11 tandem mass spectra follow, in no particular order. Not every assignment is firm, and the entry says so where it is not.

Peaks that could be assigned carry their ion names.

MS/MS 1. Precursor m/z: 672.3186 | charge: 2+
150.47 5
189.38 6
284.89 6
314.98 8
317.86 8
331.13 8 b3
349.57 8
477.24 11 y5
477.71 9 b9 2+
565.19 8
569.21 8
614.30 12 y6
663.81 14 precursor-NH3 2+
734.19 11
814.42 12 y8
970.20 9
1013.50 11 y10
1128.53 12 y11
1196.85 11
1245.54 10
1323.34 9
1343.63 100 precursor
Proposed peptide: SQDAQSLHSGASR [0.99]
Precursor mass error: +0.1 ppm
Explained intensity: 64%
Bond coverage: 6 of 12
Precursor neutral mass: 1342.623 Da
Cleavage: one end was not made by the enzyme

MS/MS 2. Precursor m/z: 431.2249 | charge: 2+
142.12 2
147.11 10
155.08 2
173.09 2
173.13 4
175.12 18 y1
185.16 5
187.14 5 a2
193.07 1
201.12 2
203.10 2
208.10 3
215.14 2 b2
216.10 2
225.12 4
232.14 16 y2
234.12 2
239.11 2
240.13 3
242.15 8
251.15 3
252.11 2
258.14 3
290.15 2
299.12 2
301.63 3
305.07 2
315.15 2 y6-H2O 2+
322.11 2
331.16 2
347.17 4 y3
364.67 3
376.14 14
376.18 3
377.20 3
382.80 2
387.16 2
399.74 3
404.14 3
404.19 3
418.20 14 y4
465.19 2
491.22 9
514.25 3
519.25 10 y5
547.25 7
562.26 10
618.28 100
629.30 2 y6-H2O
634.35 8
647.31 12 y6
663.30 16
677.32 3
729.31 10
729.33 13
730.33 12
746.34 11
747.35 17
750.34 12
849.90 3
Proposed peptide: LTQTADGR [0.99]
Precursor mass error: +0.1 ppm
Explained intensity: 20%
Bond coverage: 6 of 7
Precursor neutral mass: 860.435 Da
Cleavage: one end was not made by the enzyme

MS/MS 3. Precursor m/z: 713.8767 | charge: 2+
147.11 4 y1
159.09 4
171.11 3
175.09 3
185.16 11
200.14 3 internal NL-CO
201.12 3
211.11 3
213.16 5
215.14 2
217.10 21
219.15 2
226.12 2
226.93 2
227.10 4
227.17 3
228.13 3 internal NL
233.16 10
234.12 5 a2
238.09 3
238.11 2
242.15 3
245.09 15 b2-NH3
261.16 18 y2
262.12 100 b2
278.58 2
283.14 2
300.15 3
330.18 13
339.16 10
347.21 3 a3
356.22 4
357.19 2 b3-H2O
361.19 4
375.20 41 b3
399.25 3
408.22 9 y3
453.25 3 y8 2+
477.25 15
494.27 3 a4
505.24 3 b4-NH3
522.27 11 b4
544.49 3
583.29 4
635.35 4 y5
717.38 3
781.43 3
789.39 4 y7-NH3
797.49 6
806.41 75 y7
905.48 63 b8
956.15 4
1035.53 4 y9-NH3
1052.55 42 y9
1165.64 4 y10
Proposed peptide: FNLFVGNLNFNK [0.99]
Precursor mass error: -1.1 ppm
Explained intensity: 72%
Bond coverage: 9 of 11
Precursor neutral mass: 1425.739 Da
Cleavage: one end was not made by the enzyme

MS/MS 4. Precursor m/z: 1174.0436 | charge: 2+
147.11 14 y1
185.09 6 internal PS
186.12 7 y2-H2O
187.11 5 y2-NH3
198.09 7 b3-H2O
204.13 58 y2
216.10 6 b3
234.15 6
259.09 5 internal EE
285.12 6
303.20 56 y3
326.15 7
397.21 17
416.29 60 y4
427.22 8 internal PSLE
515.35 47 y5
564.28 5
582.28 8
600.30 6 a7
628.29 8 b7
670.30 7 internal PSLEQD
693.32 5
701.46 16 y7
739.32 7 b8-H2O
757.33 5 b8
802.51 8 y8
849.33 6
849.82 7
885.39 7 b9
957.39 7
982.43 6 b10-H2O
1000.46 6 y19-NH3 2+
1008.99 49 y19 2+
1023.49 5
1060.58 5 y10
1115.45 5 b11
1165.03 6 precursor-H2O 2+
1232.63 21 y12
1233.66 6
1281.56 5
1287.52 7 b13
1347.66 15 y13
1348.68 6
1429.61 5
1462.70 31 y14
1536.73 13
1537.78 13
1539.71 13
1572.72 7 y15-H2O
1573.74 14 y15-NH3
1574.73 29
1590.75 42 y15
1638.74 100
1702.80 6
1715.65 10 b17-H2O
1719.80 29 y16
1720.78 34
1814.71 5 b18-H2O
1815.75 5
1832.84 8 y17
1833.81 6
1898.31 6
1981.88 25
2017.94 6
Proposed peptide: AGSS(fo)PSLEQDDGDEETSVVIVGK [0.45]; AGSSPS(fo)LEQDDGDEETSVVIVGK [0.40]
These differ only in where the modification sits.
Precursor neutral mass: 2346.073 Da

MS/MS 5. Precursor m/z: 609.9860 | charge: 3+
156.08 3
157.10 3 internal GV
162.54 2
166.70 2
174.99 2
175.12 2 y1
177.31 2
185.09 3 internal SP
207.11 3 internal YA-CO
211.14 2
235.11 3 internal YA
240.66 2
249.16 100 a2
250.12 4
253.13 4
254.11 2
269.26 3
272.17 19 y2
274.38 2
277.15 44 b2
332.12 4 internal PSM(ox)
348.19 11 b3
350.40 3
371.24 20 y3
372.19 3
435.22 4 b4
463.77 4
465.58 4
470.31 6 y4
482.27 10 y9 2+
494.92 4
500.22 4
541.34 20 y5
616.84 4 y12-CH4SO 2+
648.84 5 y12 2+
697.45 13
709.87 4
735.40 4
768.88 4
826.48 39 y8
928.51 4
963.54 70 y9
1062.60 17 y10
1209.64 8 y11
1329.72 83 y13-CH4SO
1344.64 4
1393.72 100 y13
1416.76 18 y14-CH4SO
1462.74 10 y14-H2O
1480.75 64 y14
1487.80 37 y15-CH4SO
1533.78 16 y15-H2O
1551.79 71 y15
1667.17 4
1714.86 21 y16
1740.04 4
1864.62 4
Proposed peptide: LYASPSM(ox)VHEGVAVVPR [0.99]
Precursor mass error: +0.7 ppm
Explained intensity: 89%
Bond coverage: 14 of 16
Precursor neutral mass: 1826.936 Da
Cleavage: one end was not made by the enzyme

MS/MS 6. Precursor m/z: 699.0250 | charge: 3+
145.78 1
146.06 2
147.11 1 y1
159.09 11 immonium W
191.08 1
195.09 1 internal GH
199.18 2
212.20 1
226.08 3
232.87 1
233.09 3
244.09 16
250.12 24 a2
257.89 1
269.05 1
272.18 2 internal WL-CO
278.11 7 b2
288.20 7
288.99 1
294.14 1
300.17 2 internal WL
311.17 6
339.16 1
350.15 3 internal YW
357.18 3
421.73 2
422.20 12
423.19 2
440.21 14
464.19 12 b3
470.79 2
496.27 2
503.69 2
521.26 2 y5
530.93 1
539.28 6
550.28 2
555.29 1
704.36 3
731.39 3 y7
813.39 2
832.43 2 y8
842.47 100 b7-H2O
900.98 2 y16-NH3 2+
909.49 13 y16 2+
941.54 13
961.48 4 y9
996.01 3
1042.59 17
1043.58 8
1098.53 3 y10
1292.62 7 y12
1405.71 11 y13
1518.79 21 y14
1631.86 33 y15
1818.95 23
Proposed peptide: NYWLLIGHHETPLS(fo)ASTK [0.35]; NYWLLIGHHETPLSAS(fo)TK [0.35]; NYWLLIGHHETPLSAST(fo)K [0.20]
These differ only in where the modification sits.
Precursor neutral mass: 2094.053 Da

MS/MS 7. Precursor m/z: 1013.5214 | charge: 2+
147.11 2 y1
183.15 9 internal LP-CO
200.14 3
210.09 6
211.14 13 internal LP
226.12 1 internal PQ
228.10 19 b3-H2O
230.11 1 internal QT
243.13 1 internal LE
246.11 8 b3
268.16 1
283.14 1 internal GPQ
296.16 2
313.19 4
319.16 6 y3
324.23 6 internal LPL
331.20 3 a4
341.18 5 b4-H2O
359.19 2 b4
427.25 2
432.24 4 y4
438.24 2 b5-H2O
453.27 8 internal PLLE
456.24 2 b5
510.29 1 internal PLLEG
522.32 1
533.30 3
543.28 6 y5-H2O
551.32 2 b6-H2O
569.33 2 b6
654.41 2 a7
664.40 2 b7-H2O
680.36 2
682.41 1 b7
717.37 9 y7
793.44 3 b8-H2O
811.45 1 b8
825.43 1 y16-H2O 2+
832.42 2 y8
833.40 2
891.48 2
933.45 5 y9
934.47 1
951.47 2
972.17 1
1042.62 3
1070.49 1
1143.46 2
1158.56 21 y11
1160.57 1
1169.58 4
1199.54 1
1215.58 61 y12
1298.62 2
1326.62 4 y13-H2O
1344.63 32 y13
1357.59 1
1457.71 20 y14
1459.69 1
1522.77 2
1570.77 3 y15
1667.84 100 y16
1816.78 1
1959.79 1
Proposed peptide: GSTLPLLEGPQTDGVT(fo)IGDK [0.90]
Precursor mass error: +0.8 ppm
Explained intensity: 88%
Bond coverage: 13 of 19
Precursor neutral mass: 2025.028 Da

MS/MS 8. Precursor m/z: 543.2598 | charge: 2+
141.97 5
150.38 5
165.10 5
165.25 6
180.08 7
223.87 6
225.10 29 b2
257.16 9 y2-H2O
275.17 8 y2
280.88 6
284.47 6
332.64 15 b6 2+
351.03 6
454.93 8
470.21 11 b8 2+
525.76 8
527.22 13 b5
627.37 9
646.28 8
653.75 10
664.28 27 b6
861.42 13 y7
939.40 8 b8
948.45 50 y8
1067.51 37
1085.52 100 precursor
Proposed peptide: HSSSQHFQK [0.99]
Precursor mass error: +0.0 ppm
Explained intensity: 68%
Bond coverage: 6 of 8
Precursor neutral mass: 1084.505 Da

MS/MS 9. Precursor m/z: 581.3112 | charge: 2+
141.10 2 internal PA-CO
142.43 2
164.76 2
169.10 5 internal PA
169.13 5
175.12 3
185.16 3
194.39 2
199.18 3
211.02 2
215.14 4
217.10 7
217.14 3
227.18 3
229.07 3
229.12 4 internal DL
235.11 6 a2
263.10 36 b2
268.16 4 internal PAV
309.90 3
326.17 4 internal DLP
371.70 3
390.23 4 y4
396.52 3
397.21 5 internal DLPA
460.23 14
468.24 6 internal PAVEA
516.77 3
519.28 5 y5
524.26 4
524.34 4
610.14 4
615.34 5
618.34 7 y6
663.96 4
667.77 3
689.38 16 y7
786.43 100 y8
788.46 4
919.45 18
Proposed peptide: FDLPAVEAATK [0.99]
Precursor mass error: +0.1 ppm
Explained intensity: 64%
Bond coverage: 6 of 10
Precursor neutral mass: 1160.608 Da
Cleavage: one end was not made by the enzyme

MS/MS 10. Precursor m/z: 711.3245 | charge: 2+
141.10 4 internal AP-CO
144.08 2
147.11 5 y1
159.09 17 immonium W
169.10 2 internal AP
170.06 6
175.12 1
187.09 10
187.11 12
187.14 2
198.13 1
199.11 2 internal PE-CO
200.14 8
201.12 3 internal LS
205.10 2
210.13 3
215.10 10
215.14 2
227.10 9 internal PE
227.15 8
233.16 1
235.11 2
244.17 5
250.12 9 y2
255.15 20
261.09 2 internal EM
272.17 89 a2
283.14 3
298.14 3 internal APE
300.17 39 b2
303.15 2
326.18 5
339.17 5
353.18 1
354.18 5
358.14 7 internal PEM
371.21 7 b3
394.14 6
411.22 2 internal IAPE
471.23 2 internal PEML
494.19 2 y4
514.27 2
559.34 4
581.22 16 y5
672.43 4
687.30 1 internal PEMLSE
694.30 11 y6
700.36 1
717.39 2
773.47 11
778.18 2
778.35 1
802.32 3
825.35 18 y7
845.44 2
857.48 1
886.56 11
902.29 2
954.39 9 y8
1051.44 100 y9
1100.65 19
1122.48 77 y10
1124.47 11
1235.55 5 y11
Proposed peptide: WIAPEMLSEDCK [0.99]
Precursor mass error: -1.6 ppm
Explained intensity: 69%
Bond coverage: 10 of 11
Precursor neutral mass: 1420.634 Da
Cleavage: one end was not made by the enzyme

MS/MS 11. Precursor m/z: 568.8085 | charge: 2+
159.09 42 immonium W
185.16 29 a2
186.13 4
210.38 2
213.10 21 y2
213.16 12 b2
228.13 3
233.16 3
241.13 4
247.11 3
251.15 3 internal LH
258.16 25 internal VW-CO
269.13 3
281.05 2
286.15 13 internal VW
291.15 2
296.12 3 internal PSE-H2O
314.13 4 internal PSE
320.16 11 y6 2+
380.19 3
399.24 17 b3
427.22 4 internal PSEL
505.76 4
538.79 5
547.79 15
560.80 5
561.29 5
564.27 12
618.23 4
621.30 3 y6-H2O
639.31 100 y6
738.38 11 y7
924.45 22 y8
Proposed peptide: LVWVPSELHG [0.75]
Precursor neutral mass: 1135.602 Da

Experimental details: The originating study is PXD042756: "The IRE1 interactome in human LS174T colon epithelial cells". Source species: Homo sapiens. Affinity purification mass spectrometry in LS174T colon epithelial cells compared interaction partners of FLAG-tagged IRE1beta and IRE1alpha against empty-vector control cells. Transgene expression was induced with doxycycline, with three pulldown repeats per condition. Digest: trypsin. Acquired on Q Exactive. Multiply charged fragments may be listed at their singly charged m/z, since the data were charge-deconvoluted.